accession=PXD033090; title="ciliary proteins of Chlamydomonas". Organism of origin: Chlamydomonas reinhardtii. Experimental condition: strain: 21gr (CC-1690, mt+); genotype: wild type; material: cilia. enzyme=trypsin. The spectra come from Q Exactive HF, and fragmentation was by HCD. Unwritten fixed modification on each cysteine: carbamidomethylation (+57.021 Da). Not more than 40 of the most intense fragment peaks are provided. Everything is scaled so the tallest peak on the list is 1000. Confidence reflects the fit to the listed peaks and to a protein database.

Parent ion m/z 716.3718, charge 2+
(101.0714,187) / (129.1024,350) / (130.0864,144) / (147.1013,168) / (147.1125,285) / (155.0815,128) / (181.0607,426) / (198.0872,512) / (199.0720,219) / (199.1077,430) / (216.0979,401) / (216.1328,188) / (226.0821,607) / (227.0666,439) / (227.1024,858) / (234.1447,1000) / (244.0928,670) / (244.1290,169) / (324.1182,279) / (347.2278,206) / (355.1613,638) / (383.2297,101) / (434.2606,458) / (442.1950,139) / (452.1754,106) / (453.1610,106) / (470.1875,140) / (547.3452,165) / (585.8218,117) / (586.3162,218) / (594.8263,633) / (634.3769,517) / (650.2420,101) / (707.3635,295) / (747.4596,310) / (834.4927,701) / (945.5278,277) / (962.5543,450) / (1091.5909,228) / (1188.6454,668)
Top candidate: QDPEQSLSLSISK
Chance of being right: 0.99
Also possible: none
Modified residues: none
Formula: C60H102N16O24
Calculated mass: 1430.7253 Da
Error: +2.6 ppm
Share of listed intensity explained: 87%
Taxon: Chlamydomonas reinhardtii
Observed mass: 1430.729 Da
Order not fixed by the main ion series: Q1-D2
Peak annotations: y(1) (147.11), y(2) (234.14), y(3) (347.23), y(4) (434.26), y(5) (547.35), y(6) (634.38), y(7) (747.46), y(8) (834.49), y(9) (962.55), y(10) (1091.59), y(11) (1188.65), y(11)++ (594.83), b(2) (244.09), b(4) (470.19), y(1)-H2O (129.10), y(1)-NH3 (130.09), y(2)-H2O (216.13), y(9)-NH3 (945.53), y(11)-H2O++ (585.82), y(11)-NH3++ (586.32), b(2)-H2O (226.08), b(2)-NH3 (227.07), b(3)-NH3 (324.12), b(4)-H2O (452.18), b(4)-NH3 (453.16), a(1) (101.07), a(2) (216.10), a(4) (442.20), p-H2O++ (707.36), internal PE-CO (199.11), internal PE (227.10), internal PEQ (355.16)